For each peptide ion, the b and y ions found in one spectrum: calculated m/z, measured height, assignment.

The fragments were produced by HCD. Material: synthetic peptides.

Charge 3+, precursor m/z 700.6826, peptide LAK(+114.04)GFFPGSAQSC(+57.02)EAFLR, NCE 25
175.119 120 y1
185.128 170 b2
288.203 100 y2
398.195 70 y6²⁺
427.266 170 b3
435.271 170 y3
438.242 20 b7²⁺
441.711 60 y7²⁺
466.753 50 b8²⁺
484.288 40 b4
505.740 80 y8²⁺
506.309 190 y4
510.269 80 b9²⁺
541.258 40 y9²⁺
545.788 40 b10²⁺
584.774 30 y10²⁺
609.817 60 b11²⁺
631.356 170 b5
635.351 250 y5
661.812 959 y12²⁺
735.346 190 y13²⁺
778.425 739 b6
795.382 420 y6
797.870 30 b14²⁺
833.388 20 b15²⁺
882.414 999 y7
932.499 100 b8
958.460 70 y16²⁺
993.978 20 y17²⁺
1010.472 420 y8
1019.531 130 b9
1081.510 140 y9
1090.568 150 b10
1168.542 50 y10
1218.627 70 b11
1225.563 100 y11
1305.659 30 b12
1322.616 70 y12

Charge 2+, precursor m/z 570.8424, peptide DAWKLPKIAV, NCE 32
118.086 321 y1
187.071 214 b2
189.123 678 y2
302.207 71 y3
373.151 392 b3
384.771 107 y7²⁺
430.302 107 y4
476.784 357 b8²⁺
477.810 357 y8²⁺
501.246 250 b4
512.303 321 b9²⁺
513.329 107 y9²⁺
527.355 928 y5
614.330 999 b5
640.439 571 y6
711.382 107 b6
768.534 500 y7
839.477 214 b7
952.561 285 b8
954.614 143 y8

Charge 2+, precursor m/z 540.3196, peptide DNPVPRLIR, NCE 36
175.119 220 y1
230.077 150 b2
288.203 10 y2
327.130 70 b3
327.724 50 y5²⁺
401.287 20 y3
425.785 210 y7²⁺
482.806 999 y8²⁺
654.441 110 y5
679.352 10 b6
792.436 20 b7
850.562 30 y7
905.520 40 b8

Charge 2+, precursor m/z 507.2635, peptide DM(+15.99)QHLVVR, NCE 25
175.119 333 y1
263.070 333 b2
274.187 333 y2
373.256 666 y3
449.750 999 y7²⁺
486.340 666 y4
528.187 333 b4
623.399 999 y5
751.457 666 y6

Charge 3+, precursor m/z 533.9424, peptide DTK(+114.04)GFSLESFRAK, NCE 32
147.113 50 y1
217.082 90 b2
218.150 40 y2
304.679 100 y5²⁺
369.201 90 y6²⁺
374.251 30 y3
425.743 80 y7²⁺
459.220 110 b3
469.259 140 y8²⁺
521.319 150 y4
542.793 60 y9²⁺
571.304 559 y10²⁺
608.352 849 y5
663.310 50 b5
692.373 330 y11²⁺
737.394 999 y6
742.896 40 y12²⁺
750.342 70 b6
850.478 160 y7
863.426 40 b7
937.510 180 y8
1084.579 40 y9
1141.600 70 y10

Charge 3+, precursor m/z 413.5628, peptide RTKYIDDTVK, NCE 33
147.113 679 y1
246.181 270 y2
258.156 160 b2
331.703 90 b5²⁺
347.229 260 y3
386.251 809 b3
389.216 180 b6²⁺
446.730 260 b7²⁺
462.256 300 y4
497.254 100 b8²⁺
549.314 549 b4
577.283 999 y5
662.398 100 b5
690.367 420 y6
777.425 270 b6
853.430 80 y7
892.452 210 b7
993.500 110 b8

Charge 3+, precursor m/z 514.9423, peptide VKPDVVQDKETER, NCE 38
175.119 450 y1
228.171 170 b2
304.162 70 y2
331.677 30 y5²⁺
389.190 40 y6²⁺
405.209 280 y3
440.250 10 b4
453.220 110 y7²⁺
502.754 340 y8²⁺
534.252 380 y4
552.288 470 y9²⁺
609.802 390 y10²⁺
658.328 989 y11²⁺
662.347 769 y5
722.376 30 y12²⁺
777.374 699 y6
905.432 999 y7
1004.501 749 y8
1103.569 200 y9
1218.596 200 y10

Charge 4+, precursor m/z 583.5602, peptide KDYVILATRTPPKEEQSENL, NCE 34
132.102 999 y1
244.129 516 b2
246.145 274 y2
310.176 32 b5²⁺
366.718 32 b6²⁺
387.892 32 b10³⁺
407.193 306 b3
506.261 805 b4
530.811 354 b9²⁺
538.307 81 b14³⁺
581.335 709 b10²⁺
619.345 693 b5
624.007 145 b16³⁺
629.861 177 b11²⁺
653.018 193 b17³⁺
678.388 226 b12²⁺
696.032 97 b18³⁺
696.704 81 y18³⁺
732.429 226 b6
734.046 209 b19³⁺
735.046 403 y19³⁺
742.435 81 b13²⁺
800.402 48 y14²⁺
803.466 64 b7
806.956 97 b14²⁺
871.478 129 b15²⁺
935.507 64 b16²⁺
979.023 64 b17²⁺
1161.663 81 b10

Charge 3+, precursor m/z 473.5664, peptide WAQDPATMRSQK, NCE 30
147.113 130 y1
258.124 100 b2
275.171 10 y2
362.203 10 y3
375.700 30 y6²⁺
411.219 40 y7²⁺
459.745 999 y8²⁺
501.209 40 b4
517.258 190 y9²⁺
518.305 30 y4
581.288 110 y10²⁺
616.806 270 y11²⁺
649.345 120 y5
750.393 240 y6
821.430 130 y7
918.483 410 y8
1033.510 110 y9

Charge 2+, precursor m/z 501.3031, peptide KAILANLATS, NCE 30
106.050 260 y1
200.139 120 b2
207.098 999 y2
278.135 40 y3
306.197 80 b6²⁺
313.223 190 b3
362.739 230 b7²⁺
398.258 70 b8²⁺
426.307 160 b4
448.782 240 b9²⁺
497.345 230 b5
611.388 769 b6
724.472 719 b7
795.509 819 b8
896.556 100 b9